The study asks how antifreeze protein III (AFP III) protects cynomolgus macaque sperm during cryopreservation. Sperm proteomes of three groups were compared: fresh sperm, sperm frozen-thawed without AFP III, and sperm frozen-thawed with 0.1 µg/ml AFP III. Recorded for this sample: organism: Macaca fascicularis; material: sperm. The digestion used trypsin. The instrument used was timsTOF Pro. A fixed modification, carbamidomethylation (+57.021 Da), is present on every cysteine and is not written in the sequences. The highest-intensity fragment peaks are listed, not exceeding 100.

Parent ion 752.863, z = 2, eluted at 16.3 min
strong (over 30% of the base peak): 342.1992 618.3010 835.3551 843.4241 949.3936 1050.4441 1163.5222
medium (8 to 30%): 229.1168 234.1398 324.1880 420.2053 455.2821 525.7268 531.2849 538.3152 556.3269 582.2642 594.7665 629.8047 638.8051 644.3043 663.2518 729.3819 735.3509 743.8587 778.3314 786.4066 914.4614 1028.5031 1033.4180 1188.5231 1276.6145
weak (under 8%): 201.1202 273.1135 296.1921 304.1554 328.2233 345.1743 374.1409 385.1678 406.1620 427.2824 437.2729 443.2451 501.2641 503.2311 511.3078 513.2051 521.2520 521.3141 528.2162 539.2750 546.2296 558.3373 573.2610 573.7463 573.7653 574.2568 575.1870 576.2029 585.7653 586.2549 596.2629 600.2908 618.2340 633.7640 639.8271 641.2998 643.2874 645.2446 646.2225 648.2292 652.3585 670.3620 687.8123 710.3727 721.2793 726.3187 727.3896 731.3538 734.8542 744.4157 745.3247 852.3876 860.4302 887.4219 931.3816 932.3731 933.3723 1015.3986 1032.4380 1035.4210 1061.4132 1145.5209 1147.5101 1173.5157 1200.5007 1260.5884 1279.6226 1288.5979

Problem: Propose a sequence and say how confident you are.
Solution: EVILTNGCPTGESK
Match confidence: high

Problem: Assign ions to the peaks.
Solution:
m/z 234.1398: y2
m/z 420.2053: y4
m/z 521.2520: y5
m/z 618.3010: y6
m/z 778.3314: y7
m/z 835.3551: y8
m/z 949.3936: y9
m/z 1050.4441: y10
m/z 525.7268: y10++
m/z 1163.5222: y11
m/z 582.2642: y11++
m/z 1276.6145: y12
m/z 638.8051: y12++
m/z 229.1168: b2
m/z 342.1992: b3
m/z 455.2821: b4
m/z 556.3269: b5
m/z 670.3620: b6
m/z 727.3896: b7
m/z 887.4219: b8
m/z 345.1743: y3-H2O
m/z 600.2908: y6-H2O
m/z 931.3816: y9-H2O
m/z 932.3731: y9-NH3
m/z 1032.4380: y10-H2O
m/z 1033.4180: y10-NH3
m/z 1145.5209: y11-H2O
m/z 573.2610: y11-H2O++
m/z 573.7463: y11-NH3++
m/z 629.8047: y12-H2O++
m/z 324.1880: b3-H2O
m/z 437.2729: b4-H2O
m/z 538.3152: b5-H2O
m/z 652.3585: b6-H2O
m/z 710.3727: b7-NH3
m/z 201.1202: a2
m/z 743.8587: p-H2O++
m/z 385.1678: int PTGE
m/z 573.7653: y11-H2O++ 13C

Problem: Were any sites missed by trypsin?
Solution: The peptide contains none.